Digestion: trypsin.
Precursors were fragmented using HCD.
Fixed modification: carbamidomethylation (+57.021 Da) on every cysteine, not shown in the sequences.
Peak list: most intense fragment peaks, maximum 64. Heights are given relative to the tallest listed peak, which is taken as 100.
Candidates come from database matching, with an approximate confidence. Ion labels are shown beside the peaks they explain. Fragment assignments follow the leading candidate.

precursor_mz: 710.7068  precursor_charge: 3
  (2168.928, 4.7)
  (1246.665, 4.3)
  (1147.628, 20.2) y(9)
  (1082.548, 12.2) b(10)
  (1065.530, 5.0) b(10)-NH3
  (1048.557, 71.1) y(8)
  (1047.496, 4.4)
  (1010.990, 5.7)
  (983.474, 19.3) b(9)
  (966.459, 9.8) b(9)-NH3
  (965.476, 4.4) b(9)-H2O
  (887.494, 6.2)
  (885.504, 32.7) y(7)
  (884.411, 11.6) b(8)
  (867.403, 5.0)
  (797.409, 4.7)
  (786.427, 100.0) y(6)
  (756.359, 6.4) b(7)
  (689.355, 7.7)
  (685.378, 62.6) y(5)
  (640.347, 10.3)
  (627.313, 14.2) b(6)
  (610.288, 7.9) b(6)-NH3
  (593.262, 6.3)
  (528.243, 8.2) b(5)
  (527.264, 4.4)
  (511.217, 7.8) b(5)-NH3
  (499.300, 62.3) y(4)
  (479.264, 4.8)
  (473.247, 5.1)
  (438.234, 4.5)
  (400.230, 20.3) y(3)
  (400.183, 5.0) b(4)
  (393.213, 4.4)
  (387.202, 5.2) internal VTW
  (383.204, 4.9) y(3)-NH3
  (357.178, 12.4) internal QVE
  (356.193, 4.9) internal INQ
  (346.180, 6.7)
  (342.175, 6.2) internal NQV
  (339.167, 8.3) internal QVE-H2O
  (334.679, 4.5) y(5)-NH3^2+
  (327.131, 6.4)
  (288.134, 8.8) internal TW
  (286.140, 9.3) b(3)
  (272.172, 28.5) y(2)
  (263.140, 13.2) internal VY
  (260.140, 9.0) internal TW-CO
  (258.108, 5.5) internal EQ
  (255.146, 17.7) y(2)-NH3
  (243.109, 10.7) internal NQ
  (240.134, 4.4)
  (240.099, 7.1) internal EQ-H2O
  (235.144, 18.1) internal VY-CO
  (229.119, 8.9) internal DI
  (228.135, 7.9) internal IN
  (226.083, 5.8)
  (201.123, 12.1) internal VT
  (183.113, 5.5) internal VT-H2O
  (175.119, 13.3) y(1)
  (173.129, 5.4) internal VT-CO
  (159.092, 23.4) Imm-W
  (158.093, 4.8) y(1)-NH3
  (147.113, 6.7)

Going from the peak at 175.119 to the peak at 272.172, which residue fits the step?
Measured gap 97.053 versus residue mass 97.053: a match to proline (P).

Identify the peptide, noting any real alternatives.
  GDINQVEQVVYVTWVQPR (prob. 0.99)

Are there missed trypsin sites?
Missed cleavages: none.

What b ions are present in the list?
b3, b4, b5, b6, b7, b8, b9 and b10.

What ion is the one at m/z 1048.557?
The annotation at m/z 1048.557 is y(8), which stands for the last 8 residues (YVTWVQPR), charge 1+.

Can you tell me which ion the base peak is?
The annotation at m/z 786.427 is y(6), which stands for the last 6 residues (TWVQPR), charge 1+.